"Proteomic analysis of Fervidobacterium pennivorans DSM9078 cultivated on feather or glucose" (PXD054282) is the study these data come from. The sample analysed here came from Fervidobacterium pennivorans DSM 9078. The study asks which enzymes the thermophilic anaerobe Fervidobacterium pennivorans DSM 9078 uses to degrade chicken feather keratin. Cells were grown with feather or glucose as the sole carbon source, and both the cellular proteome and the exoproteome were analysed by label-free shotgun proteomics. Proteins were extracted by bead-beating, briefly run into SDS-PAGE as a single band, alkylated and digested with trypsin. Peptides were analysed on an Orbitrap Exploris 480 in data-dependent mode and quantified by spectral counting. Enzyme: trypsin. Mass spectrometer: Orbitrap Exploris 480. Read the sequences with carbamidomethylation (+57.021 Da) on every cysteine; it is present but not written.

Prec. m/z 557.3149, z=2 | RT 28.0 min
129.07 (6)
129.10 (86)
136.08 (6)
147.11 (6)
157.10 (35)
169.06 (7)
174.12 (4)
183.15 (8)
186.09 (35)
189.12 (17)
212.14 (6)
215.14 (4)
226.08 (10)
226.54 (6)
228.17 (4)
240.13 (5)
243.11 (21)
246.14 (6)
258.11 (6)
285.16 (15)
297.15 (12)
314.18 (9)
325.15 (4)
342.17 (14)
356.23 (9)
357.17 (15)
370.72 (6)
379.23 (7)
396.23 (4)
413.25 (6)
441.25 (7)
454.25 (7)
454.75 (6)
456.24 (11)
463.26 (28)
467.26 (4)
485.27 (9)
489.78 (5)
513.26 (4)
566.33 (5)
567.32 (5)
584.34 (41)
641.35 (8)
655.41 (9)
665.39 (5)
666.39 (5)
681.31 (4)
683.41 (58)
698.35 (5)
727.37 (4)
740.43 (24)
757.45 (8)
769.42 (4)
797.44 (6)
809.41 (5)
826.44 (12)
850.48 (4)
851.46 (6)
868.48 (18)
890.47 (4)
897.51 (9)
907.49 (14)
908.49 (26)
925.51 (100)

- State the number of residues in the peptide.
  11 residues in total.

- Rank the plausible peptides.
    KVQEVVGQGVA	near certain

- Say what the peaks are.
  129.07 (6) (unknown)
129.10 (86) (int(VG-CO))
136.08 (6) (unknown)
147.11 (6) (unknown)
157.10 (35) (int(VG))
169.06 (7) (unknown)
174.12 (4) (unknown)
183.15 (8) (unknown)
186.09 (35) (int(GQ))
189.12 (17) (y2)
212.14 (6) (unknown)
215.14 (4) (unknown)
226.08 (10) (unknown)
226.54 (6) (unknown)
228.17 (4) (b2)
240.13 (5) (unknown)
243.11 (21) (int(GQG))
246.14 (6) (y3)
258.11 (6) (int(QE))
285.16 (15) (int(VGQ))
297.15 (12) (unknown)
314.18 (9) (unknown)
325.15 (4) (unknown)
342.17 (14) (unknown)
356.23 (9) (b3)
357.17 (15) (y4-NH3)
370.72 (6) (b7(2+))
379.23 (7) (unknown)
396.23 (4) (unknown)
413.25 (6) (unknown)
441.25 (7) (unknown)
454.25 (7) (b9-H2O(2+))
454.75 (6) (b9-NH3(2+))
456.24 (11) (int(VQEV))
463.26 (28) (b9(2+))
467.26 (4) (b4-H2O)
485.27 (9) (b4)
489.78 (5) (unknown)
513.26 (4) (unknown)
566.33 (5) (b5-H2O)
567.32 (5) (unknown)
584.34 (41) (b5)
641.35 (8) (unknown)
655.41 (9) (a6)
665.39 (5) (b6-H2O)
666.39 (5) (unknown)
681.31 (4) (unknown)
683.41 (58) (b6)
698.35 (5) (unknown)
727.37 (4) (unknown)
740.43 (24) (b7)
757.45 (8) (unknown)
769.42 (4) (unknown)
797.44 (6) (unknown)
809.41 (5) (unknown)
826.44 (12) (unknown)
850.48 (4) (b8-H2O)
851.46 (6) (b8-NH3)
868.48 (18) (b8)
890.47 (4) (unknown)
897.51 (9) (a9)
907.49 (14) (b9-H2O)
908.49 (26) (b9-NH3)
925.51 (100) (b9)

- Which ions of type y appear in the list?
  y2 and y3.

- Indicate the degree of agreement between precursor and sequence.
  The calculated m/z equals 557.3168; accordingly, the error equals -3.3 ppm.

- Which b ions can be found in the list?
  b2, b3, b4, b5, b6, b7, b8 and b9.